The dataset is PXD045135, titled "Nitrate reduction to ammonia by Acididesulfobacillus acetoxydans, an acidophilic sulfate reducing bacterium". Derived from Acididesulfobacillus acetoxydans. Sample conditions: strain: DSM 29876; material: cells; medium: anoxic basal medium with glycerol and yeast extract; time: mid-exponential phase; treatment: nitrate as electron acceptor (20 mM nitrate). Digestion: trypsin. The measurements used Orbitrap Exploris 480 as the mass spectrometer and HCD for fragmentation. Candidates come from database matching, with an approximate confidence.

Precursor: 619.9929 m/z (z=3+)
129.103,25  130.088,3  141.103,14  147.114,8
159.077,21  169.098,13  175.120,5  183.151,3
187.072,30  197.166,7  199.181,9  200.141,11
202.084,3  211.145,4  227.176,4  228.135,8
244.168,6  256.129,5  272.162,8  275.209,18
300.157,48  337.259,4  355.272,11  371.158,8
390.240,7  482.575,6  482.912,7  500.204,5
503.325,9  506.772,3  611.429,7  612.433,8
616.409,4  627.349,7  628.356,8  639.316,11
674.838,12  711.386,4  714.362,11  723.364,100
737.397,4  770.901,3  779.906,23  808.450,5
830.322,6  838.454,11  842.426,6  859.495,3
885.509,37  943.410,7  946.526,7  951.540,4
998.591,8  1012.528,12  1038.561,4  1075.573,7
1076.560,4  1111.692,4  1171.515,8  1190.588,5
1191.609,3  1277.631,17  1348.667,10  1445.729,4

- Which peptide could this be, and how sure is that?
  DAILPASDESNEILDKK
Confidence: 99%

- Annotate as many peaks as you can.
  723.364 → y13²⁺
300.157 → b3
187.072 → b2
129.103 → y1-H2O
779.906 → y14²⁺
159.077 → a2
275.209 → y2
1277.631 → y11
141.103 → int. PA-CO
169.098 → int. PA
674.838 → y12²⁺
714.362 → y13-H2O²⁺
639.316 → y11²⁺
1348.667 → y12
199.181 → int. IL-CO
503.325 → y4
371.158 → int. PASD
272.162 → a3
147.114 → y1
1075.573 → y9
946.526 → y8
390.240 → y3
1190.588 → y10
256.129 → int. PAS
500.204 → int. PASDE
616.409 → y5
211.145 → int. LP
227.176 → int. IL
1445.729 → y13
202.084 → int. SN
770.901 → y14-H2O²⁺
183.151 → int. LP-CO
130.088 → y1-NH3
859.495 → y7

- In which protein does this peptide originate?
  Ferredoxin (DEACI_1613, A0A8S0X4P3), residues 239 to 255.

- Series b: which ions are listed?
  b2 and b3.

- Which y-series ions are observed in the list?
  y1, y2, y3, y4, y5, y7, y8, y9, y10, y11, y12, y13 and y14.

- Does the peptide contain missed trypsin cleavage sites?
  Yes; the enzyme missed 1, after K16.